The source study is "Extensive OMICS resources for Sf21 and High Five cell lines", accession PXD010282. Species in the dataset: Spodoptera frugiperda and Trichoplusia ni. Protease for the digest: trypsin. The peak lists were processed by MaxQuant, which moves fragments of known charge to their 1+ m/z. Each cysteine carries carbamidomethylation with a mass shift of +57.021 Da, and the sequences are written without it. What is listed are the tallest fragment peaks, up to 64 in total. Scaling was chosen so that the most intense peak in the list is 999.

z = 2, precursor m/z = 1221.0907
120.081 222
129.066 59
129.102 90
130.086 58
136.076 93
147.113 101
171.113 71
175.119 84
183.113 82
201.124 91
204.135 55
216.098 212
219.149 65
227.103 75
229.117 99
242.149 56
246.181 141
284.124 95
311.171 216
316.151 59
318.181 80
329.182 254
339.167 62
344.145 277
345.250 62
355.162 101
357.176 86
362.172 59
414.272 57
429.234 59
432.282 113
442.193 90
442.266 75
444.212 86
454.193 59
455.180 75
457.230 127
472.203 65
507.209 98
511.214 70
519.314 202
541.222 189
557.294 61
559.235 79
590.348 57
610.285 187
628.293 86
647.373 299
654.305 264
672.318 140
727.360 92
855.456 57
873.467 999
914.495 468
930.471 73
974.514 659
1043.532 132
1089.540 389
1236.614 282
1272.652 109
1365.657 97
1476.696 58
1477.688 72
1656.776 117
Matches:
#1 LSQIDDLYQEFN[Deamidated]TPEGASSVVK | 99%
Elemental formula: C107H165N25O40 | Theoretical neutral mass: 2440.1646 Da | Error: +0.9 ppm | Intensity explained: 76% | Stretches of unproven order: L1-S2, Y8-Q9, P14-E15
Assigned peaks:
  120.081 Imm-F
  129.066 int GA
  129.102 y1-H2O
  130.086 y1-NH3
  136.076 Imm-Y
  147.113 y1
  183.113 b2-H2O
  201.124 b2
  216.098 int SQ
  227.103 int PE
  229.117 int ID
  242.149 int QI
  246.181 y2
  284.124 int PEG
  311.171 b3-H2O
  329.182 b3
  344.145 int IDD
  345.250 y3
  355.162 int PEGA
  357.176 int QID
  414.272 y4-H2O
  432.282 y4
  442.193 int PEGAS
  442.266 b4
  444.212 int SQID
  457.230 int IDDL
  472.203 int QIDD
  507.209 int DDLY
  519.314 y5
  557.294 b5
  590.348 y6
  647.373 y7
  654.305 b6-H2O
  672.318 b6
  855.456 y9-H2O
  873.467 y9
  974.514 y10
  1089.540 y11
  1236.614 y12
  1365.657 y13
  1476.696 y14-NH3
  1477.688 y14-NH3 isotope
  1656.776 y15